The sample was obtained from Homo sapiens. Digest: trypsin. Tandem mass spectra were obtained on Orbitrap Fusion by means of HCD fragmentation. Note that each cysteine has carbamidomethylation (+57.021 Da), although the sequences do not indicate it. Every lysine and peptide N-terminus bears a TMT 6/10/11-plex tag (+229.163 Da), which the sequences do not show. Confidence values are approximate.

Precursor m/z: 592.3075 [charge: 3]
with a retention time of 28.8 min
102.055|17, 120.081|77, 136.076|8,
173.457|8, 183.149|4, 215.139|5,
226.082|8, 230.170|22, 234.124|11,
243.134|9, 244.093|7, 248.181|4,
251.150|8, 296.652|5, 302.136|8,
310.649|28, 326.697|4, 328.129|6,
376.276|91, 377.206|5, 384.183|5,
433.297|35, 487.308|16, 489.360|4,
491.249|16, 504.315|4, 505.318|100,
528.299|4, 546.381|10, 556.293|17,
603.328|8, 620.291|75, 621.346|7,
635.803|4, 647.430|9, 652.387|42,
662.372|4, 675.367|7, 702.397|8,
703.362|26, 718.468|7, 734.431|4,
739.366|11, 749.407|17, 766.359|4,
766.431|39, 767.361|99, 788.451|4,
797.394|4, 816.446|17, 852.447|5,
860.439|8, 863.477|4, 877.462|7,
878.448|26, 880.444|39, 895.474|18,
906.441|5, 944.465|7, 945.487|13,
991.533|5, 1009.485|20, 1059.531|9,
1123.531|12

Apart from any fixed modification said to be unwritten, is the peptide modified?
Yes, the peptide bears oxidation on M1.

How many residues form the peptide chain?
Residues: 10.

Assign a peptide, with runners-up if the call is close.
M[+15.9949]NEFLENFEK - very high

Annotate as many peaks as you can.
376.276 = y1 +K, 505.318 = y2 +E, 652.387 = y3 +F, 326.697 = y3²⁺, 766.431 = y4 +N, 895.474 = y5 +E, 377.206 = b1 +M[+15.9949], 491.249 = b2 +N, 620.291 = b3 +E, 767.361 = b4 +F, 880.444 = b5 +L, 1009.485 = b6 +E, 1123.531 = b7 +N, 487.308 = y2-H2O, 749.407 = y4-NH3, 877.462 = y5-H2O, 878.448 = y5-NH3, 991.533 = y6-NH3, 556.293 = b3-CH4SO, 703.362 = b4-CH4SO, 816.446 = b5-CH4SO, 945.487 = b6-CH4SO, 1059.531 = b7-CH4SO, 739.366 = a4, 852.447 = a5, 215.139 = int. LE-CO, 226.082 = int. NE-H2O, 243.134 = int. LE, 244.093 = int. NE, 102.055 = imm E, 120.081 = imm F, 230.170 = intact tag

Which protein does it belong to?
Protein NipSnap homolog 3A (NIPSNAP3A, Q9UFN0), residues 49 to 58.

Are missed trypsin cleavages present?
Missed cleavages: none.